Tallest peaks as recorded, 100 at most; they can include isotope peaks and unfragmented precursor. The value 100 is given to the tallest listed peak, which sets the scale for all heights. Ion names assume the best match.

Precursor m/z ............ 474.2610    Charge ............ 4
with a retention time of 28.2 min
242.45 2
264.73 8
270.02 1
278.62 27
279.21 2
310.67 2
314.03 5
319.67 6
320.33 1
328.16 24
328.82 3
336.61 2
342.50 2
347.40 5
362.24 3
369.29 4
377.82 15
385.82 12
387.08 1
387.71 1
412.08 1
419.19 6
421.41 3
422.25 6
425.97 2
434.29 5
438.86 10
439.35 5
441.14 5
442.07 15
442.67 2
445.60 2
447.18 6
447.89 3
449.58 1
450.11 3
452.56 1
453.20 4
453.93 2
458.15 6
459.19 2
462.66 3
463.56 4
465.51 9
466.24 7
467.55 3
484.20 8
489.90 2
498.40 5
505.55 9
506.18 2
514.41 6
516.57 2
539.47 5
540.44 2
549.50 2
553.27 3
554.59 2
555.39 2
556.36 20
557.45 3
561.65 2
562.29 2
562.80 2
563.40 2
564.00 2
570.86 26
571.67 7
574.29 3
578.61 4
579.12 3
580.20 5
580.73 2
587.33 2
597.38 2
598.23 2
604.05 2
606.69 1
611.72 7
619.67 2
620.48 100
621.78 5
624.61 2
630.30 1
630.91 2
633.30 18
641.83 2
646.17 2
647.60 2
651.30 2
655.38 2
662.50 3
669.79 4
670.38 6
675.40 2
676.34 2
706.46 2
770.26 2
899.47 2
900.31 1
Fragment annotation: 484.20 y4, 385.82 y7(2+) +SAQ, 899.47 y8 +E, 570.86 y10(2+) +LQ, 620.48 y11(2+) +V, 419.19 b1 +(tmtpro)-N, 556.36 b2 +H, 278.62 b2(2+), 328.16 b3(2+) +V, 377.82 b4(2+) +V, 505.55 y9-H2O(2+) or y9-NH3(2+), 633.30 b9-NH3(2+) or b9-H2O(2+), 557.45 b2 M+1, 900.31 y8 M+1
Top candidate: (tmtpro)-NHVVLQESAQHATR
Estimated confidence: confident
PTMs: a TMTpro tag on the N-terminus
Formula: C74[13C]7H133N25[15N]2O25
Calculated monoisotopic mass: 1893.0141 Da
Explained intensity: 49%
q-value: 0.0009
Species: Mus musculus
Measured neutral mass: 1893.015 Da
Stretches of unproven order: L5-Q6, S8-Q10, H11-R14

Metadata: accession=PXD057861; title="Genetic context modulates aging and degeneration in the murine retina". Source species: Mus musculus. Recorded for this sample: material: retina; mixed conditions: nine mouse strains at 4, 12 and 18 months, both sexes, plus pooled carrier channel. For digestion, trypsin was used. Spectra were acquired by CID fragmentation; the instrument was Orbitrap Eclipse. MS2 resolution: low (0.5 m/z tolerance).